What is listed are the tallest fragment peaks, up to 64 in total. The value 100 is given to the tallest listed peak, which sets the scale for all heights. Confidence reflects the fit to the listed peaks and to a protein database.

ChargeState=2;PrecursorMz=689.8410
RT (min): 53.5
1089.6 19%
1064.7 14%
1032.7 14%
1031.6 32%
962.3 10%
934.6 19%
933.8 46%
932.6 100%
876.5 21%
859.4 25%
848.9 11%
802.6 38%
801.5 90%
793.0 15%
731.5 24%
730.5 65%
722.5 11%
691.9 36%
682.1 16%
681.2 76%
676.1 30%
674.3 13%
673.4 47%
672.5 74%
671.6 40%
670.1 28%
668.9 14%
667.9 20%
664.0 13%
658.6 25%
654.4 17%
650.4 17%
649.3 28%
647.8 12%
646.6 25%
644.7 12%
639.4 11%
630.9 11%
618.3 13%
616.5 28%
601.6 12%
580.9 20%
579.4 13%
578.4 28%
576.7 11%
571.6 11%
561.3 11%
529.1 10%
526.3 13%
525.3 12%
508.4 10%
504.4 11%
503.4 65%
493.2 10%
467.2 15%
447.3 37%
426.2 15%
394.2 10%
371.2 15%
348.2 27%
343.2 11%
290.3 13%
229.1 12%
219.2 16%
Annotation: 932.6 [y8]; 801.5 [y7]; 681.2 [p-H2O 2+]; 503.4 [y4]; 730.5 [y6]; 933.8 [y8 isotope]; 802.6 [y7 isotope]; 447.3 [b4]; 1031.6 [y9]; 578.4 [b5]; 649.3 [b6]; 616.5 [y5 or y11 2+]; 348.2 [b3]; 731.5 [y6 isotope]; 876.5 [b8]; 580.9 [y10 2+]; 1089.6 [b10]; 219.2 [b2]; 1032.7 [y9 isotope]; 290.3 [y2]; 579.4 [b5 isotope]; 504.4 [y4 isotope]
Matches: {"FAEVMANINVDR": "99%"}
Theoretical neutral mass: 1377.6711 Da
Bond coverage: 7 of 11
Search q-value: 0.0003
Species: Butyrivibrio fibrisolvens
Observed mass: 1377.667 Da
Residues the ladder does not order: F1-A2, N7-I8, N9-V10, D11-R12

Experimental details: Seven gut bacterial species were grown in YCFA medium with wheat straw fiber or fructose as single cultures, pairwise cultures and four-member consortia to test how community partners reshape each species' proteome. Cell pellets and culture supernatants were profiled by GeLC-MS/MS or fractionated shotgun proteomics. Proteolysis was carried out with trypsin. The data were collected using CID fragmentation. MS2 resolution: low (0.5 m/z tolerance).